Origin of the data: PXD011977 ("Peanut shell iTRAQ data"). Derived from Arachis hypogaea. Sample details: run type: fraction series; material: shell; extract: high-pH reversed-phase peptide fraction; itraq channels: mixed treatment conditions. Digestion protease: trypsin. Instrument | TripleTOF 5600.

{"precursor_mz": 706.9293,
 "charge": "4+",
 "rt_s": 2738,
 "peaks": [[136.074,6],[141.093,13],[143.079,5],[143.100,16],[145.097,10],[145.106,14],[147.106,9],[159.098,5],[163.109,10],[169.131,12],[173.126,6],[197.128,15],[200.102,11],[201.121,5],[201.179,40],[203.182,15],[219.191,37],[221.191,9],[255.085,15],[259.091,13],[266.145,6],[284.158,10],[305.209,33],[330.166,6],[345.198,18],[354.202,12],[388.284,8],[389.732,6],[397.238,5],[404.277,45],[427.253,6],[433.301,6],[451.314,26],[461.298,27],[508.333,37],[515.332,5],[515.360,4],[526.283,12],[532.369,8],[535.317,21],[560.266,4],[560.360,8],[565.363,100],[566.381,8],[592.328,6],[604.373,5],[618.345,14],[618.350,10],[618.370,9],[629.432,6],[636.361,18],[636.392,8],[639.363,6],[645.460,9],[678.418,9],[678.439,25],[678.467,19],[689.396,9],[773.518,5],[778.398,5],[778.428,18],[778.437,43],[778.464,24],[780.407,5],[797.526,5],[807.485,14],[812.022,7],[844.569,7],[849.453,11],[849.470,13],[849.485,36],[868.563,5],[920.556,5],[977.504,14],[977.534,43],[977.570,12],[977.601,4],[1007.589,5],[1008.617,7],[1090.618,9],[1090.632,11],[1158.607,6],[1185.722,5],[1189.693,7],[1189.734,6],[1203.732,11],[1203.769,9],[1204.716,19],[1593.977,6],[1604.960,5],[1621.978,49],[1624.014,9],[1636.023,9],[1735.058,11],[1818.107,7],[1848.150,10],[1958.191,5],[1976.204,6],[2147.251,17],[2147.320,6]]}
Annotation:
451.314	y1
508.333	y2
565.363	y3
678.439	y4
807.485	y5
920.556	y6
1007.589	y7
1203.732	y9
1636.023	y10
1735.058	y11
1848.150	y12
1976.204	y13
404.277	b1
535.317	b2
636.361	b3
778.437	b5
849.485	b6
977.534	b7
1090.618	b8
1189.693	b9
1621.978	b10
1818.107	b12
2147.251	b15
433.301	y1-H2O
1185.722	y9-H2O
1958.191	y13-H2O
618.350	b3-H2O
689.396	b4-H2O
1604.960	b10-NH3
1593.977	a10
143.079	int(AA)
169.131	int(PV-CO)
173.126	int(SL-CO)
197.128	int(PV)
200.102	int(AQ)
201.121	int(SL)
284.158	int(PVS)
330.166	int(SLE)
397.238	int(PVSL)
526.283	int(PVSLE)
532.369	int(VK[iTRAQ8plex])
639.363	int(PVSLEL)
305.209	intact tag
Possible sequences:
1. [iTRAQ8plex]-VMTAAAQLVK[iTRAQ8plex]PVSLELGGK[iTRAQ8plex] - very strong, 99%
Modifications: an iTRAQ 8-plex tag on the N-terminus, an iTRAQ 8-plex tag on K10 and an iTRAQ 8-plex tag on K19
Matched intensity: 54%
Bond coverage: 16 of 18